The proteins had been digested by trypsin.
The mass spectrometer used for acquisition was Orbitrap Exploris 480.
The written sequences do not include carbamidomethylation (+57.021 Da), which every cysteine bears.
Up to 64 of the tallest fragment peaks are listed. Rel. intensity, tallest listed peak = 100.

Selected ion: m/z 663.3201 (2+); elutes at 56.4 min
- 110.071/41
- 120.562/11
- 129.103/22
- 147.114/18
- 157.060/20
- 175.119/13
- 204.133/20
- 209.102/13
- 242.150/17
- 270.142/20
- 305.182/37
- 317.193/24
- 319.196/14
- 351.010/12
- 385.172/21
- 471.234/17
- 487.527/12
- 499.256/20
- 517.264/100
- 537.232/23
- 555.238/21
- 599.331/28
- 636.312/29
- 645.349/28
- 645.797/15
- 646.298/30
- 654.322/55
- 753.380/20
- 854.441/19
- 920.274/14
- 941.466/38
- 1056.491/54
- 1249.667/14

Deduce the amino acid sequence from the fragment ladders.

The 2+ precursor ion, m/z 663.3201, has neutral mass 1324.626 Da.

From a start of water plus a proton (19.018), the y ions read from the C-terminal end:
y1 147.114: +128.096 = K
y2 204.133: +57.019 = G
y3 305.182: +101.049 = T
y5 517.264: +212.082 = tentatively D + P, order unknown
y6 654.322: +137.058 = H
y7 753.380: +99.058 = V
y8 854.441: +101.061 = T
y9 941.466: +87.025 = S
y10 1056.491: +115.025 = D
Mass difference, last y ion to MH+: 269.14 = an unread stretch

b series, reading in from the N-terminus, initial value a proton (1.007):
b1 157.060: +156.053 = Q with the terminal +27.99
b2 270.142: +113.082 = L/I
b3 385.172: +115.030 = D

From these steps alone: (+27.99)-QLDSTVH<gap 212.082>TGK. Read L as L or I.

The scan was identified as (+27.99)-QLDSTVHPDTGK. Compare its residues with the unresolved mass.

- PD: calculated 212.080, observed 212.082
Whole peptide: calculated 1324.626 Da, measured 1324.626.

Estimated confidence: strong
Annotated peaks: 110.07 (immonium H), 129.10 (y1-H2O+), 147.11 (y1+), 157.06 (b1+), 204.13 (y2+), 242.15 (a2+), 270.14 (b2+), 305.18 (y3+), 385.17 (b3+), 471.23 (y9++), 499.26 (y5-H2O+), 517.26 (y5+), 555.24 (b5-H2O+), 636.31 (y6-H2O+), 654.32 (y6+), 753.38 (y7+), 854.44 (y8+), 941.47 (y9+), 1056.49 (y10+)